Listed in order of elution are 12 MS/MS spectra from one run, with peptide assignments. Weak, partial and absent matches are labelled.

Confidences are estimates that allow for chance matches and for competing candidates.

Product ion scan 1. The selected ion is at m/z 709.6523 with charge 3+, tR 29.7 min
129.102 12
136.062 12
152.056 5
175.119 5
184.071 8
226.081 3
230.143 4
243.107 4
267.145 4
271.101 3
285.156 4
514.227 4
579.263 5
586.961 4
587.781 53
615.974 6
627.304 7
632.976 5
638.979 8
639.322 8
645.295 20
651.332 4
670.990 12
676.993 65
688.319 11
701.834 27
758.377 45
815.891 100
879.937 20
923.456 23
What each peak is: 815.891 -> y13²⁺ | 676.993 -> precursor-H3PO4³⁺ | 587.781 -> y9²⁺ | 758.377 -> y12²⁺ | 701.834 -> y11²⁺ | 923.456 -> y15²⁺ | 645.295 -> y10²⁺ | 879.937 -> y14²⁺ | 184.071 -> b3-H3PO4 | 627.304 -> b7-H3PO4 | 615.974 -> y15³⁺ | 579.263 -> y9-NH3²⁺ | 175.119 -> y1 | 243.107 -> int. NQ | 230.143 -> y3²⁺ | 514.227 -> b6-H3PO4 | 271.101 -> b4-H3PO4
Candidates, best first:
1. GGS(+79.97)SKDLLDNQSQEEQRR | 0.95

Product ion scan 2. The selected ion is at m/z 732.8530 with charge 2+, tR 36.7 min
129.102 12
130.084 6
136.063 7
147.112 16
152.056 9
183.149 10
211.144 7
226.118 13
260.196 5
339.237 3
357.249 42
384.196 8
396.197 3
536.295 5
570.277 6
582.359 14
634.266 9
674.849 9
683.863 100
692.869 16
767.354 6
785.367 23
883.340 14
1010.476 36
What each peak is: 683.863 -> precursor-H3PO4²⁺ | 357.249 -> y3 | 1010.476 -> b9-H3PO4 | 785.367 -> b7-H3PO4 | 147.112 -> y1 | 582.359 -> y5 | 883.340 -> b7 | 226.118 -> int. QP | 129.102 -> y1-H2O | 183.149 -> int. PL-CO | 384.196 -> b4-H3PO4 | 211.144 -> int. PL | 570.277 -> b5-H3PO4 | 260.196 -> y2 | 339.237 -> y3-H2O
Candidates, best first:
1. TRGS(+79.97)WSQPQPLK | 0.70
2. T(+79.97)RGSWSQPQPLK | 0.20
3. TRGSWS(+79.97)QPQPLK | 0.10
Localization is not certain.

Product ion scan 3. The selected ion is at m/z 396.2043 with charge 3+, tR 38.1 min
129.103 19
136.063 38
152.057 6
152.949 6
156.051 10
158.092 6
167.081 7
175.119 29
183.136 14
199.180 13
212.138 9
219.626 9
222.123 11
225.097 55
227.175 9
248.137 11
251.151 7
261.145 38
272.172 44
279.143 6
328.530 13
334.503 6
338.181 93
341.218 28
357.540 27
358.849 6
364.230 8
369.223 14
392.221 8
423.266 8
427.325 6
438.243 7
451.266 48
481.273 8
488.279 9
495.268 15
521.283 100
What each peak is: 338.181 -> b3 | 225.097 -> b2 | 451.266 -> b4 | 272.172 -> y2 | 175.119 -> y1 | 369.223 -> y3 | 199.180 -> int. LI-CO | 227.175 -> int. LI | 219.626 -> y4-H3PO4²⁺ | 438.243 -> y4-H3PO4 | 251.151 -> int. HL | 158.092 -> y1-NH3
Candidates, best first:
1. SHLIVTS(+79.97)PPR | 0.95
2. SHLIVT(+79.97)SPPR | 0.05
Localization is not certain.

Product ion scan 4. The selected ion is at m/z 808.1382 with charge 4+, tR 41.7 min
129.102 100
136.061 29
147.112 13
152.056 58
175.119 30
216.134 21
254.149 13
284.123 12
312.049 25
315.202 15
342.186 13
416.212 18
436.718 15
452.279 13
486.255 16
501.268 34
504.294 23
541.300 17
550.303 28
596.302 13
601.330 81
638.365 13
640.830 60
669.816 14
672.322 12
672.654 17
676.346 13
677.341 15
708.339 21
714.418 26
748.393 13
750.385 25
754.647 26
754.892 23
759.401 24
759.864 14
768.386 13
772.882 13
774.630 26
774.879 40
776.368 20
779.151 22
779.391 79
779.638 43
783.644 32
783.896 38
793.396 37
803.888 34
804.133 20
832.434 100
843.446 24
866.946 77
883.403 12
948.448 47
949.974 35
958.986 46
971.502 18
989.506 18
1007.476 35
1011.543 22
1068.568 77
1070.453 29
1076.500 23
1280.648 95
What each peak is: 832.434 -> y16²⁺ | 1280.648 -> y12 | 601.330 -> y5 | 866.946 -> y17-H3PO4²⁺ | 1068.568 -> y10 | 640.830 -> y12²⁺ | 958.986 -> y19-H3PO4²⁺ | 783.896 -> y15²⁺ | 793.396 -> b8-H3PO4 | 803.888 -> precursor-NH3⁴⁺ | 783.644 -> precursor-H3PO4⁴⁺ | 175.119 -> y1 | 1070.453 -> b10-NH3 | 714.418 -> y6 | 843.446 -> y7 | 1011.543 -> y9 | 216.134 -> int. SK | 804.133 -> precursor-NH3⁴⁺ 13C | 989.506 -> b10-H3PO4 | 672.654 -> y19³⁺ 13C | 342.186 -> b3 | 748.393 -> y14²⁺ | 596.302 -> int. PASKPD | 672.322 -> y19³⁺
Candidates, best first:
1. QGRPS(+79.97)PTSPVKPSS(+79.97)PASKPDGPAELPLTDR | 0.45
2. QGRPSPTS(+79.97)PVKPSS(+79.97)PASKPDGPAELPLTDR | 0.40
3. QGRPSPT(+79.97)SPVKPSS(+79.97)PASKPDGPAELPLTDR | 0.05
Localization is not certain.

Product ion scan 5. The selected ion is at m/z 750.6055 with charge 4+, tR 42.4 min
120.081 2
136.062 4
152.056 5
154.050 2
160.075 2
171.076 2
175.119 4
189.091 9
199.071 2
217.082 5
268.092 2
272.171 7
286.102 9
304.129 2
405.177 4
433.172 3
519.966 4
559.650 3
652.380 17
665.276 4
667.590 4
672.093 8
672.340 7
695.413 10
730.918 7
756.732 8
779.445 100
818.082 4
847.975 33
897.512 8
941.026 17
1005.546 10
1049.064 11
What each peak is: 779.445 -> y14²⁺ | 847.975 -> y15²⁺ | 941.026 -> y17²⁺ | 1049.064 -> y19²⁺ | 695.413 -> y6 | 1005.546 -> y18²⁺ | 286.102 -> b3-H3PO4 | 756.732 -> y21³⁺ | 897.512 -> y16²⁺ | 730.918 -> y13²⁺ | 217.082 -> b2 | 519.966 -> y14³⁺ | 175.119 -> y1 | 433.172 -> b4-H3PO4 | 120.081 -> immonium F | 199.071 -> b2-H2O
Candidates, best first:
1. SES(+79.97)FSNGNSESVHPALQRPAEPQVPVR | 0.70
2. SESFS(+79.97)NGNSESVHPALQRPAEPQVPVR | 0.20
3. S(+79.97)ESFSNGNSESVHPALQRPAEPQVPVR | 0.05
Localization is not certain.

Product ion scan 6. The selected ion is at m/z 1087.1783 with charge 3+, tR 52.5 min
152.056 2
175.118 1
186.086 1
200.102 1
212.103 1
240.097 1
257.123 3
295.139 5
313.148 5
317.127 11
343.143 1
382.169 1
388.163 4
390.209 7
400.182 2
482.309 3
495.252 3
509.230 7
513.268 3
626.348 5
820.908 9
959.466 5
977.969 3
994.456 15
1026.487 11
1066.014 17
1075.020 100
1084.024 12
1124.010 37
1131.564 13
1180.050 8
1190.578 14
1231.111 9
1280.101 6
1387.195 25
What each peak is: 1075.020 -> y20-H3PO4²⁺ | 1124.010 -> y20²⁺ | 994.456 -> y9 | 1190.578 -> y11 | 1131.564 -> y21-H3PO4²⁺ | 317.127 -> b3 | 820.908 -> y15-H3PO4²⁺ | 390.209 -> y3 | 509.230 -> int. PPAQD | 313.148 -> int. PSQ | 295.139 -> int. PSQ-H2O | 626.348 -> int. PSQSLL | 388.163 -> b4 | 257.123 -> int. GQA | 513.268 -> int. PSQSL | 977.969 -> y18-H3PO4²⁺ | 400.182 -> int. PSQS | 175.118 -> y1 | 200.102 -> int. QA | 186.086 -> int. GQ
Candidates, best first:
1. MGQAPSQSLLPPAQDQPRS(+79.97)PVPSAFSDQSR | 0.90

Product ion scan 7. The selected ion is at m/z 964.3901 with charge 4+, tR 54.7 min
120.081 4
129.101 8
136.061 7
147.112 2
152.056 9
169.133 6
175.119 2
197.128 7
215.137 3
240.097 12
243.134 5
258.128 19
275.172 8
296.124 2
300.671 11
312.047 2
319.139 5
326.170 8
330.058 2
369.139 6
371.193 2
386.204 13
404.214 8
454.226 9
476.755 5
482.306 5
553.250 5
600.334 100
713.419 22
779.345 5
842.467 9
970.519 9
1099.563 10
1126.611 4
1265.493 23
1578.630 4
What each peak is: 600.334 -> y5 | 1265.493 -> b11 | 713.419 -> y6 | 386.204 -> y3-H2O | 300.671 -> y5²⁺ | 1099.563 -> y9 | 842.467 -> y7 | 970.519 -> y8 | 454.226 -> int. PVEQ | 404.214 -> y3 | 326.170 -> int. PVE | 129.101 -> y1-H2O | 275.172 -> y2 | 197.128 -> int. PV | 169.133 -> int. PV-CO | 243.134 -> int. EI | 779.345 -> b7 | 476.755 -> y8-H2O²⁺ | 319.139 -> b3 | 553.250 -> b5 | 1578.630 -> b14 | 120.081 -> immonium F | 215.137 -> int. EI-CO | 147.112 -> y1 | 371.193 -> int. IEQ
Candidates, best first:
1. NGFPHPEPDC(+57.02)NPSEAAS(+79.97)EESNS(+79.97)EIEQEIPVEQK | 0.25
2. NGFPHPEPDC(+57.02)NPSEAASEES(+79.97)NS(+79.97)EIEQEIPVEQK | 0.25
3. NGFPHPEPDC(+57.02)NPSEAAS(+79.97)EES(+79.97)NSEIEQEIPVEQK | 0.25
Localization is not certain.

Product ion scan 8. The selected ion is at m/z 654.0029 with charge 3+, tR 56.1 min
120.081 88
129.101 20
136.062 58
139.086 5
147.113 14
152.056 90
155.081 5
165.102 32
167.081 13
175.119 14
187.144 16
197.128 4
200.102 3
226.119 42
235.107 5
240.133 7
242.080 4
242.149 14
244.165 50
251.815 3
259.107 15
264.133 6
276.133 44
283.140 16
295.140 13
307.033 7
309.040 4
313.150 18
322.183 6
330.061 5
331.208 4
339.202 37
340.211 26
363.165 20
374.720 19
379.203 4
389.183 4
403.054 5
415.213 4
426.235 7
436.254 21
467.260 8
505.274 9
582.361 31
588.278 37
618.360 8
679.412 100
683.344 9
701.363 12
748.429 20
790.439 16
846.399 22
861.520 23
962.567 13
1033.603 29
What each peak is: 679.412 -> y6 | 120.081 -> immonium F | 244.165 -> y2 | 276.133 -> b2 | 226.119 -> int. PQ | 339.202 -> int. PQI | 588.278 -> b5 | 582.361 -> y5 | 1033.603 -> y10-H3PO4 | 340.211 -> y6²⁺ | 861.520 -> y8-H3PO4 | 436.254 -> int. PPLQ | 363.165 -> b3 | 748.429 -> y7-H3PO4 | 129.101 -> y1-H2O | 374.720 -> y7-H3PO4²⁺ | 313.150 -> int. QSP | 259.107 -> b2-NH3 | 147.113 -> y1 | 242.149 -> int. QI | 295.140 -> int. QSP-H2O | 962.567 -> y9-H3PO4 | 701.363 -> b6 | 683.344 -> b6-H2O | 467.260 -> int. PQIQ | 426.235 -> int. SPQI | 200.102 -> int. QA
Candidates, best first:
1. FQSPQIQATIS(+79.97)PPLQPK | 0.99

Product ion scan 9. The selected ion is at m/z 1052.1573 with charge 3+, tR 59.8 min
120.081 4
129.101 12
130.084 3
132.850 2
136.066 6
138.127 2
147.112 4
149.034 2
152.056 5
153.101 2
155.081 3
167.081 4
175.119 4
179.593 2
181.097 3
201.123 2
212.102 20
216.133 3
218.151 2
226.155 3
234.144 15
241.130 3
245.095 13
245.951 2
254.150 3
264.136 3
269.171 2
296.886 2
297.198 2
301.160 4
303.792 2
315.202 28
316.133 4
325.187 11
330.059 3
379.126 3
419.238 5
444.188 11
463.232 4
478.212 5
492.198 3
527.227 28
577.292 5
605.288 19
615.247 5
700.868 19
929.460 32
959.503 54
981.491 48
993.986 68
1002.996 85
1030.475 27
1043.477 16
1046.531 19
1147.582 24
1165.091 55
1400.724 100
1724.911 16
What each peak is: 1400.724 -> y14 | 1165.091 -> y22²⁺ | 959.503 -> y9 | 1147.582 -> y11 | 700.868 -> y14²⁺ | 1046.531 -> y10 | 605.288 -> int. PPC(+57.02)HL | 1724.911 -> y17 | 234.144 -> y2 | 129.101 -> y1-H2O | 444.188 -> int. PM(+15.99)AQ | 325.187 -> int. LPN | 478.212 -> y4 | 316.133 -> int. PM(+15.99)A | 147.112 -> y1 | 492.198 -> int. PPC(+57.02)H | 254.150 -> int. PGV | 130.084 -> y1-NH3 | 216.133 -> y2-H2O
Candidates, best first:
1. NS(+79.97)PM(+15.99)AQTPPC(+57.02)HLPNIPGVTSPGTLIEDSK | 0.55
2. NSPM(+15.99)AQT(+79.97)PPC(+57.02)HLPNIPGVTSPGTLIEDSK | 0.35
Localization is not certain.

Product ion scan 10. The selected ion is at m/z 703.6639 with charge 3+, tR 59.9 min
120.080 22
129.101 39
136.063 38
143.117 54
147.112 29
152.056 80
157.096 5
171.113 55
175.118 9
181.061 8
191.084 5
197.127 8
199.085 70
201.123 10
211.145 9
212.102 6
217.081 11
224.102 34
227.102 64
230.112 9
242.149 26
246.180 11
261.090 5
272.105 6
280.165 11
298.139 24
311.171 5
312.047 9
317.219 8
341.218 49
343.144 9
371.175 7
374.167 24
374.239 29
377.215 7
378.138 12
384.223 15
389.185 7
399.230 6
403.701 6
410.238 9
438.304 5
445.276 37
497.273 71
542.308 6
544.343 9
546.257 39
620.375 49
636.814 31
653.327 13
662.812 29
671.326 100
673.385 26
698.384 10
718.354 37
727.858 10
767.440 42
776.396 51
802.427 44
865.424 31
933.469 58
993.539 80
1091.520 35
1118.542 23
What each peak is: 671.326 -> y14-H3PO4²⁺ | 933.469 -> y9 | 171.113 -> b2 | 143.117 -> a2 | 776.396 -> y16-H3PO4²⁺ | 802.427 -> y8 | 129.101 -> y1-H2O | 445.276 -> y5 | 636.814 -> y13²⁺ | 374.239 -> y4 | 147.112 -> y1 | 242.149 -> b3 | 673.385 -> y7 | 1118.542 -> y11 | 246.180 -> y2 | 230.112 -> int. AAS | 544.343 -> y6 | 317.219 -> y3 | 212.102 -> int. PGG | 311.171 -> b4-H2O
Candidates, best first:
1. VAASMPLS(+79.97)PGGQMEEVAGAVK | 0.99

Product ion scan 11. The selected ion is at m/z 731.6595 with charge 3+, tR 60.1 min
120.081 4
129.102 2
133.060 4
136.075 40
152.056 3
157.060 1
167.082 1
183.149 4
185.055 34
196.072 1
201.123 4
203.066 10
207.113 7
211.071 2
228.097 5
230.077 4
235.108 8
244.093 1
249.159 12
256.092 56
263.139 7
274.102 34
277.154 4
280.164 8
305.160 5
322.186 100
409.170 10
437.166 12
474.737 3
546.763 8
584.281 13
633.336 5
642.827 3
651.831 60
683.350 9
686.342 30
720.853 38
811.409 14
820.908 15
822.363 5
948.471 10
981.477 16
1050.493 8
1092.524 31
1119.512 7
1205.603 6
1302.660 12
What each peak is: 322.186 -> y2 | 651.831 -> y11²⁺ | 256.092 -> b3-H2O | 136.075 -> immonium Y | 185.055 -> b2-H2O | 274.102 -> b3 | 1092.524 -> y9 | 686.342 -> y12-H3PO4²⁺ | 811.409 -> y6 | 584.281 -> y4 | 437.166 -> b4 | 1302.660 -> y11 | 249.159 -> int. YI-CO | 948.471 -> y7 | 203.066 -> b2 | 409.170 -> a4 | 683.350 -> y5 | 235.108 -> int. AY | 546.763 -> y9²⁺ | 207.113 -> int. AY-CO | 1205.603 -> y10 | 822.363 -> y14²⁺ | 305.160 -> y2-NH3 | 277.154 -> int. YI | 120.081 -> immonium F | 201.123 -> int. IS | 474.737 -> y7²⁺ | 642.827 -> y11-H2O²⁺
Candidates, best first:
1. DSAYISSS(+79.97)PLGSHQVFDFR | 0.90
2. DSAYIS(+79.97)SSPLGSHQVFDFR | 0.05
Localization is not certain.

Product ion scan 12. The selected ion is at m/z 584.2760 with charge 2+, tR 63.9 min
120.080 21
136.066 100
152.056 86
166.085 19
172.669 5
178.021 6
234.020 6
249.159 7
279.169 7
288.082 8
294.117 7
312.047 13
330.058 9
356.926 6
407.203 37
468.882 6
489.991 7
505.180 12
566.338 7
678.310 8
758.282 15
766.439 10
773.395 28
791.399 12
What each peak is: 407.203 -> b4-H3PO4 | 120.080 -> immonium F | 166.085 -> y1 | 758.282 -> b7-H2O | 505.180 -> b4 | 791.399 -> b8-H3PO4 | 678.310 -> b7-H3PO4 | 294.117 -> b3-H3PO4 | 279.169 -> y2
Candidates, best first:
1. S(+79.97)HSLPSSIIF | 0.60
2. SHS(+79.97)LPSSIIF | 0.35
Localization is not certain.

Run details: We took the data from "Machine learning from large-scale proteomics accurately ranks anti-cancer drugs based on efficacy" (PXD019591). The sample comes from Homo sapiens. Conditions of this sample: material: cancer cell line. The enzyme used for digestion was trypsin. For these measurements the instrument was Q Exactive Plus.